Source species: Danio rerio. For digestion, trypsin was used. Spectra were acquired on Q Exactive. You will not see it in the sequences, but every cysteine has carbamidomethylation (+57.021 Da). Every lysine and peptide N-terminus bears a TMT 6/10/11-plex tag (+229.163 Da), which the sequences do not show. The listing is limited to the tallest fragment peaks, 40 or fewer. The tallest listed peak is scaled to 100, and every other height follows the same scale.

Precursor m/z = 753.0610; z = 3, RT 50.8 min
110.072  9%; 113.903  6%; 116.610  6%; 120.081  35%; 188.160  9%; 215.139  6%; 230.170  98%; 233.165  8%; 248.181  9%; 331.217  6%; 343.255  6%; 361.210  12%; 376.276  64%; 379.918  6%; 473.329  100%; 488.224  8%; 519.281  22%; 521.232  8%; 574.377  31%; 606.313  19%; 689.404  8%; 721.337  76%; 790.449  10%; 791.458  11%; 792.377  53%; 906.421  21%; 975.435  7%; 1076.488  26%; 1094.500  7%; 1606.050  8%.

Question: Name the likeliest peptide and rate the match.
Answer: MSASDANSTIFLTDTPK
Certainty: 99%
Alternatives: -

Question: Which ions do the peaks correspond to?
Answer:
imm. F	120.081
internal TI	215.139
whole tag	230.170
b1	361.210
y1	376.276
y2	473.329
b3	519.281
y3	574.377
b4	606.313
y4	689.404
b5	721.337
y5	790.449
b6	792.377
b7	906.421
b8-H2O	975.435
b9-H2O	1076.488
b9	1094.500